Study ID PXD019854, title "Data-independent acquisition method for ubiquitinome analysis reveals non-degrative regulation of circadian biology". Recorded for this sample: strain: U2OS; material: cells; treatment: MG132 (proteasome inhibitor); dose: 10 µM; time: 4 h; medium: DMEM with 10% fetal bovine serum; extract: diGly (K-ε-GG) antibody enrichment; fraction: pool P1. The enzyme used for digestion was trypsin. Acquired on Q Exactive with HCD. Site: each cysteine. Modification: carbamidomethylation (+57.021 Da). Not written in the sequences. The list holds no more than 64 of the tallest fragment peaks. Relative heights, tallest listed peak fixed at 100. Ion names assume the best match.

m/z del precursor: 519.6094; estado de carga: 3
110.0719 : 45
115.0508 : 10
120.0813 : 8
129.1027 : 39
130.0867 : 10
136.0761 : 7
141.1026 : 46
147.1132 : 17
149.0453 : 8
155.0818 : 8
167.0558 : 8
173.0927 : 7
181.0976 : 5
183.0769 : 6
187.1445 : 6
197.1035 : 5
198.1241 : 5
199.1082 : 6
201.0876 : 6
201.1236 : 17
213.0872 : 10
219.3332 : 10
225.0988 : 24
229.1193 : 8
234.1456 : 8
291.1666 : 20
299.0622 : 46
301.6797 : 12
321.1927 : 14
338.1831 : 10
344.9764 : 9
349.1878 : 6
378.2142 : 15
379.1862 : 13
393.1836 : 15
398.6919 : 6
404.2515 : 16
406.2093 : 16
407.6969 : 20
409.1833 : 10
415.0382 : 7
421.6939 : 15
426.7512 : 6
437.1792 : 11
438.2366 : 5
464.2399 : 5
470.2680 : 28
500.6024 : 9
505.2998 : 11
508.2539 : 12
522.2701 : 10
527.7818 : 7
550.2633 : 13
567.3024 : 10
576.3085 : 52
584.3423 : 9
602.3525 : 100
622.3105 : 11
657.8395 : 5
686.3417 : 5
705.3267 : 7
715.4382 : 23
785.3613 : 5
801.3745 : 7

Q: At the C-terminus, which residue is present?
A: That is lysine (K).

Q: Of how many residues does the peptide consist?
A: Its length is 13 residues.

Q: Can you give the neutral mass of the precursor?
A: Multiplying (m/z − 1.00728) by 3 gives a neutral mass of 1555.806 Da.

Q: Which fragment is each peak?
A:
147.1132	y1
234.1456	y2
291.1666	y3
404.2515	y4
505.2998	y5
602.3525	y6
301.6797	y6++
715.4382	y7
426.7512	y8++
470.2680	y9++
527.7818	y10++
576.3085	y11++
657.8395	y12++
406.2093	b2
705.3267	b5
421.6939	b6++
129.1027	y1-H2O
130.0867	y1-NH3
584.3423	y6-H2O
567.3024	y11-H2O++
378.2142	a2
181.0976	internal PT-H2O
197.1035	internal SH-CO
199.1082	internal PT
213.0872	internal PD
225.0988	internal SH
338.1831	internal SHL
437.1792	internal PDSH
550.2633	internal PDSHL
110.0719	imm. H
136.0761	imm. Y

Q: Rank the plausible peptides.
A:
#1 K[GG]YPDSHLPTLGSK	99%